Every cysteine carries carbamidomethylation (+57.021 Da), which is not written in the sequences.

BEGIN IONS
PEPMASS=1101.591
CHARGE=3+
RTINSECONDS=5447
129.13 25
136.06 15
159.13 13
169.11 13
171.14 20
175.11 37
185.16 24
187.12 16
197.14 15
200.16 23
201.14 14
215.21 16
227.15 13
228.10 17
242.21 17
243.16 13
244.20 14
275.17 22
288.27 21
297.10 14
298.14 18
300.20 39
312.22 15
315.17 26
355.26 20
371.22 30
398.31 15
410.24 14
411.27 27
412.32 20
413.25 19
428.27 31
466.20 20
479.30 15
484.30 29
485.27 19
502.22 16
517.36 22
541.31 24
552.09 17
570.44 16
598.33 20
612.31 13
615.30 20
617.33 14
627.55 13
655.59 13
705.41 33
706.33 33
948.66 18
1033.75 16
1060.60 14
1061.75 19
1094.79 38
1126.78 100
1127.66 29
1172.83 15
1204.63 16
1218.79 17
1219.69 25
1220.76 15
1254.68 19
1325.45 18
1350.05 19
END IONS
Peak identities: 175.11 (y1 +R), 517.36 (y5), 1204.63 (y24++), 1325.45 (y27++ +AAV), 200.16 (b2 +QA), 315.17 (b3 +D), 428.27 (b4 +I), 541.31 (b5 +I), 244.20 (y2-H2O), 297.10 (b3-H2O), 298.14 (b3-NH3), 410.24 (b4-H2O), 411.27 (b4-NH3), 1126.78 (y22++ or y12)
Likeliest peptide: QADIIIAAVGVPHM[Oxidation]VTADMVKPGAAVVDVGVSR
How sure: tentative
Alternatives: QADIIIAAVGVPHMVTADM[Oxidation]VKPGAAVVDVGVSR, tentative
The site of the modification is ambiguous.
Source protein: Bifunctional protein FolD (folD, A0QSY5) | Species: Mycolicibacterium smegmatis

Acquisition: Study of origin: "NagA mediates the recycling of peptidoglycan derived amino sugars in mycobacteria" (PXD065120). The sample derives from Mycolicibacterium smegmatis. Protein digestion was performed with trypsin. Tandem mass spectra were obtained on Orbitrap Fusion. Expect fragment mass errors of up to 0.5 m/z.